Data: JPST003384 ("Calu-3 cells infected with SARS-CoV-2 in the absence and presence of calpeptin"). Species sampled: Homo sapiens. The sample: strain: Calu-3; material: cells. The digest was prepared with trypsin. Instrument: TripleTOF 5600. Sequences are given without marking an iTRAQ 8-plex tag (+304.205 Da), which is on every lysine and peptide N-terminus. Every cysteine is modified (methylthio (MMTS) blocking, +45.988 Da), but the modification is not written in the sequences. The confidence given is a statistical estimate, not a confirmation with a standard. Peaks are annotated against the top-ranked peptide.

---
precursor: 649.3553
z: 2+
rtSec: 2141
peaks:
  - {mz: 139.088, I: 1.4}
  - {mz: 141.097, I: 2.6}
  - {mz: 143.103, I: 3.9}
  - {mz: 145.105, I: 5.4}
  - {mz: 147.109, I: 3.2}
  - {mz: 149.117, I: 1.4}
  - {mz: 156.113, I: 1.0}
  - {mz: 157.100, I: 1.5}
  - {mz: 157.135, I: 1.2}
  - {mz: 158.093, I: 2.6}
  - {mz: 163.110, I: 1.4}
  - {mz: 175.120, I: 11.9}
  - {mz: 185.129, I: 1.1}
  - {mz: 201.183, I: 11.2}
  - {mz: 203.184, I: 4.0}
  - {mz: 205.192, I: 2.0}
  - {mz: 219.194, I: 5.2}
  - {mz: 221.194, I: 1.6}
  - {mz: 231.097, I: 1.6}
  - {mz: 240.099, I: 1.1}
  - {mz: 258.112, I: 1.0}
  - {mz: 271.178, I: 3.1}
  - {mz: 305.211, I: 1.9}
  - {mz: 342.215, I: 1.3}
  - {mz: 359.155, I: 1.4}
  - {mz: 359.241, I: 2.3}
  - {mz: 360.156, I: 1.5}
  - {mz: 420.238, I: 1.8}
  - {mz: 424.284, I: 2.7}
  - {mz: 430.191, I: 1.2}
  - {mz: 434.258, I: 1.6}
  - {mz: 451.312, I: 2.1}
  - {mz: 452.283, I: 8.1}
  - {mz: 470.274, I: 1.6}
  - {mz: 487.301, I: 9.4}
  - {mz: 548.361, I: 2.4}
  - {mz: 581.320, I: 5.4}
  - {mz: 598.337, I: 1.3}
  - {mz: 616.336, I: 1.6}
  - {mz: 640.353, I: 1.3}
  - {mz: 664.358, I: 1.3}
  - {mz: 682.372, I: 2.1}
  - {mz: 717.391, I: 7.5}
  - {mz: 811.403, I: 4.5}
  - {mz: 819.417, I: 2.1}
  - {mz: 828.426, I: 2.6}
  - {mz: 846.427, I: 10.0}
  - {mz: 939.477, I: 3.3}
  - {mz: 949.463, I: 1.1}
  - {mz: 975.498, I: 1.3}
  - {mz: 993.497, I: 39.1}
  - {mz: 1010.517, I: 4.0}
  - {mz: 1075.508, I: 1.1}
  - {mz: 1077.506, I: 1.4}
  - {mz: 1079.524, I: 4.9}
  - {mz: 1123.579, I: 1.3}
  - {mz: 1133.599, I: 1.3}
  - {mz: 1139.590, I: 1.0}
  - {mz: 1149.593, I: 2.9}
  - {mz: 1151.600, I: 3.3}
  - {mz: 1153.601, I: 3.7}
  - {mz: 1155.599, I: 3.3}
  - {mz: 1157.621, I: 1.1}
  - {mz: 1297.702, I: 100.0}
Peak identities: 175.120 = y1 +R, 359.241 = y3 +AL, 487.301 = y4 +Q, 616.336 = y5 +E, 717.391 = y6 +T, 846.427 = y7 +E, 452.283 = b1 +F, 581.320 = b2 +E, 682.372 = b3 +T, 811.403 = b4 +E, 939.477 = b5 +Q, 1010.517 = b6 +A, 1123.579 = b7 +L, 158.093 = y1-NH3, 271.178 = y2-NH3, 342.215 = y3-NH3, 470.274 = y4-NH3, 598.337 = y5-H2O, 828.426 = y7-H2O, 664.358 = b3-H2O, 993.497 = b6-NH3, 424.284 = a1, 640.353 = precursor-H2O++, 1297.702 = precursor, 359.155 = internal-TEQ, 430.191 = internal-TEQA, 305.211 = whole tag
Putative peptide: FETEQALR
Confidence: confident
Modified residues: only the fixed ones
Precursor error: -1.6 ppm
Share of listed intensity explained: 72%
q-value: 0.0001
Neutral mass: 1296.696 Da